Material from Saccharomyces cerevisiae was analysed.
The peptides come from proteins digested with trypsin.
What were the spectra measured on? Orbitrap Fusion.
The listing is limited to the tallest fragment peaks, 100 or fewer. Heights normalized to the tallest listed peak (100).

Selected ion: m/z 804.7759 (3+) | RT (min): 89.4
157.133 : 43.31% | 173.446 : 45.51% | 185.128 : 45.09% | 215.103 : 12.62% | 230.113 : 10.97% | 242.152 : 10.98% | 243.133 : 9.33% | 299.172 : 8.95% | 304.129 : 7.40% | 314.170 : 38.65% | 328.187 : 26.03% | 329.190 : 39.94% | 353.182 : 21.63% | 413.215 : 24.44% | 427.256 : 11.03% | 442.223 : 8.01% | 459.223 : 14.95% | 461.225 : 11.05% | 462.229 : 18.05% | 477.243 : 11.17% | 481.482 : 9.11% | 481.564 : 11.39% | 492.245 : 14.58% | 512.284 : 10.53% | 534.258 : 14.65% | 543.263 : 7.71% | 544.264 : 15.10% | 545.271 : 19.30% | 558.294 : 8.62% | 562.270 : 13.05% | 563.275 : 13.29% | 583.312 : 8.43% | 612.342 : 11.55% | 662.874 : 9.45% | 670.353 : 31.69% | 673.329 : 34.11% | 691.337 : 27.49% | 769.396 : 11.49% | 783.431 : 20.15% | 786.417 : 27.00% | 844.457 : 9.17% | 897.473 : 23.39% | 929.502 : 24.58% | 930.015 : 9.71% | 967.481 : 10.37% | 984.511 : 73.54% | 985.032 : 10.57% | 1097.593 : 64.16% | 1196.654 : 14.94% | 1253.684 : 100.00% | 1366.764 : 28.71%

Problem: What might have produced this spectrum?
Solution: ALELQGIASYIGVISNLSAVHEK
Estimated probability: 99%

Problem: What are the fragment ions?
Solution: 157.133: a2; 185.128: b2; 242.152: internal LQ; 243.133: internal LE; 299.172: internal LQG; 314.170: b3; 413.215: y3; 427.256: b4; 512.284: y4; 583.312: y5; 612.342: b6; 670.353: y6; 783.431: y7; 844.457: y16 2+; 897.473: y8; 929.502: y18 2+; 967.481: y9-NH3; 984.511: y9; 985.032: y19-NH3 2+; 1097.593: y10; 1196.654: y11; 1253.684: y12; 1366.764: y13

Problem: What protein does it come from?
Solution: Ribosome biogenesis protein TSR1 (TSR1, Q07381), residues 179 to 201.

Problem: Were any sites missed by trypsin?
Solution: There are none.